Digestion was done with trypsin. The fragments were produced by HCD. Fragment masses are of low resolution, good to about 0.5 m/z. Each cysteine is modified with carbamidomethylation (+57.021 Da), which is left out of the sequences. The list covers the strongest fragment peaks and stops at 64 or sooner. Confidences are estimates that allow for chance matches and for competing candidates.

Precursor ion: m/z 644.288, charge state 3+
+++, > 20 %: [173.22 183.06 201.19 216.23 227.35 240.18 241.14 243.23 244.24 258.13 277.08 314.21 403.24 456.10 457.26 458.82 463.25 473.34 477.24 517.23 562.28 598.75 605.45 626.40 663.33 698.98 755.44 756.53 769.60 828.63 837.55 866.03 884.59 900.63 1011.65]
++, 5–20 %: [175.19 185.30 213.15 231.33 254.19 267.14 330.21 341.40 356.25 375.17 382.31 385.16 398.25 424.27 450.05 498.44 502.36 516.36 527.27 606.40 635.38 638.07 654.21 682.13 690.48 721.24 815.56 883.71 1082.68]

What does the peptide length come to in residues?
It contains 16 residues.

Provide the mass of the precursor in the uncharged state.
From (m/z − 1.00728) × 3 we get 1929.842 Da.

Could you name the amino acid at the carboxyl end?
Lysine, K.

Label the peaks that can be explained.
y2 +PK at 244.24; y14++ at 866.03; b2 +VT at 201.19; b3 +E at 330.21; b4 +F at 477.24; b2-H2O at 183.06; a2 or y3++ at 173.22; y11++ or b11++ at 663.33; b6 or y6 at 721.24

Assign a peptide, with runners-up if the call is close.
1) VTEFEDAM[+15.9949]RDDFNTPK - 99%

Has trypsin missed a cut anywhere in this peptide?
Yes: after R9 (1 in all).

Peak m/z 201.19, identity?
You are looking at b2 at m/z 201.19, which corresponds to the first 2 residues (VT), charge 1+.